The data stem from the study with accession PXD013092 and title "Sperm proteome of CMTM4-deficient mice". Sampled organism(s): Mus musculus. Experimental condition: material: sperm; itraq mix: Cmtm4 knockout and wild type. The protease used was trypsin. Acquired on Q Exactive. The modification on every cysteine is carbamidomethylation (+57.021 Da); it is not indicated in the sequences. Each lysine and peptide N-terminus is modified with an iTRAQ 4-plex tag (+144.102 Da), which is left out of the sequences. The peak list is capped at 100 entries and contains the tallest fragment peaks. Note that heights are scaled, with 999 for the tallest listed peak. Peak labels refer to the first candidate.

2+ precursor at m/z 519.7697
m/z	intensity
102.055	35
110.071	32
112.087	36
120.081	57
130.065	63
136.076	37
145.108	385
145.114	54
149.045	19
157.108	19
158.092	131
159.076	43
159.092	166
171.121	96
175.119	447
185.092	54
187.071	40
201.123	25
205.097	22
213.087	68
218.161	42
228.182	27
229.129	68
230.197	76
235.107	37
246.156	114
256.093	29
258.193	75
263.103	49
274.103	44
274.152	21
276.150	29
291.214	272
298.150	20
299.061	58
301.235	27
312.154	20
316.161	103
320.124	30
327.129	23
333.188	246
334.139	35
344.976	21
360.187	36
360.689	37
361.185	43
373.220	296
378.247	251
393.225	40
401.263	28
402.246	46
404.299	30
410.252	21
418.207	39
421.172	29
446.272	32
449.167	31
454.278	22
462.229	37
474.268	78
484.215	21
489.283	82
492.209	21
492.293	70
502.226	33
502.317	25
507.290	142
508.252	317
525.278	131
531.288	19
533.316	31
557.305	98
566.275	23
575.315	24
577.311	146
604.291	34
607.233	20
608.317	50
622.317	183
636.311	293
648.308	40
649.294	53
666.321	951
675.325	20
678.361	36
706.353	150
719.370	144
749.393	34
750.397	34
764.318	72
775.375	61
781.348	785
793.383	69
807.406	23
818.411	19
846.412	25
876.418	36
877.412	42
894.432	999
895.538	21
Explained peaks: 175.119 [y1 +R] | 246.156 [y2 +A] | 333.188 [y3 +S] | 462.229 [y4 +E] | 666.321 [y6 +FG] | 781.348 [y7 +D] | 258.193 [b1 +I] | 373.220 [b2 +D] | 577.311 [b4 +FG] | 706.353 [b5 +E] | 793.383 [b6 +S] | 157.108 [y1-H2O] | 158.092 [y1-NH3] | 229.129 [y2-NH3] | 316.161 [y3-NH3] | 502.226 [y5-NH3] | 648.308 [y6-H2O] | 649.294 [y6-NH3] | 764.318 [y7-NH3] | 775.375 [b6-H2O] | 846.412 [b7-H2O] | 230.197 [a1] | 492.293 [a3] | 678.361 [a5] | 159.076 [SA internal] | 187.071 [GE internal] | 205.097 [FG internal] | 235.107 [DF-CO internal] | 256.093 [GES-H2O internal] | 263.103 [DF internal] | 274.103 [GES internal] | 320.124 [DFG internal] | 334.139 [FGE internal] | 421.172 [FGES internal] | 449.167 [DFGE internal] | 102.055 [imm. E] | 112.087 [imm. R-NH3] | 120.081 [imm. F] | 145.108 [whole tag]
Possible peptides:
1) IDFGESAR | high
Chemical formula: C42[13C]3H71N12[15N]O15
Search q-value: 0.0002
Protein match: Guanine nucleotide-binding protein G(i) subunit alpha-3 (Gnai3, Q9DC51)
Measured neutral mass: 1037.525 Da
Residues the ladder does not order: F3-G4